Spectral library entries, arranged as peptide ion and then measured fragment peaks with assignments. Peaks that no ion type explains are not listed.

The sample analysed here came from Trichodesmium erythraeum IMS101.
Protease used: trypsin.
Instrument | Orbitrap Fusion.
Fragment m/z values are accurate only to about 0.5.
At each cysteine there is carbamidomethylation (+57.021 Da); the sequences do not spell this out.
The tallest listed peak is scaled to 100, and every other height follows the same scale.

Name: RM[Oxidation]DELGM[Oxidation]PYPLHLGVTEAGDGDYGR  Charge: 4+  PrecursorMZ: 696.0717
129.10,15 a1
136.10,34 immonium Y
175.07,18 y1
395.16,61 y3
433.17,24 b7++
548.11,29 b4
563.15,17 b9++
567.18,54 y5
568.08,19 y5 isotope
682.21,29 y6
700.28,16 b6-H2O
718.23,100 b6
719.26,56 b6 isotope
723.74,25 y14++
739.31,67 y7
740.27,33 y7 isotope
810.27,48 y8
811.30,23 y8 isotope
829.27,25 y16++
865.26,41 b7
939.29,16 y9
945.28,21 b8-NH3
1040.27,15 y10
1122.44,15 y11-NH3
1196.40,28 y12
1197.45,26 y12 isotope
1309.43,23 y13
Probability correct: 99%

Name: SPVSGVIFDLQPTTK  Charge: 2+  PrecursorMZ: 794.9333
157.03,25 a2
185.05,28 b2
230.00,16 y2-H2O
266.05,16 b3-H2O
284.09,22 b3
410.11,17 b5-H2O
428.15,47 b5
446.14,100 y4
447.15,17 y4 isotope
499.21,18 a6
527.24,23 b6
556.12,22 y5-H2O
687.27,22 y6
949.37,22 y8
1062.42,36 y9
1063.40,19 y9 isotope
1305.59,32 y12
Probability correct: 99%

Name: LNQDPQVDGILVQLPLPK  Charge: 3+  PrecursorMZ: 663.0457
226.04,37 y2-H2O
228.03,26 b2
244.07,70 y2
339.13,35 y3-H2O
454.19,100 y4
471.18,34 b4
567.18,42 y5
678.29,34 y6-NH3 or b6-H2O
695.38,46 y6
777.38,12 y7-NH3 or b7-H2O
794.41,56 y7
907.53,33 y8
967.34,36 b9
968.31,26 b9 isotope
1080.48,20 b10
Probability correct: 98%

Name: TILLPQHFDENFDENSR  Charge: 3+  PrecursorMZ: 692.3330
175.09,11 y1
187.12,100 a2
215.06,39 b2
328.09,13 b3
359.08,7 y3-NH3
376.18,8 y3
441.07,9 y7++ or b4
488.13,7 y4-NH3
505.14,20 y4
506.16,9 y4 isotope
620.19,11 y5
705.68,37 y11++
767.19,12 y6
809.24,9 y13-NH3++ or y13-H2O++
818.24,38 y13++
881.26,13 y7
882.25,7 y7 isotope
1010.28,14 y8
1125.31,27 y9
1126.31,23 y9 isotope
1272.36,25 y10
1409.40,16 y11
1410.42,17 y11 isotope
Probability correct: 99%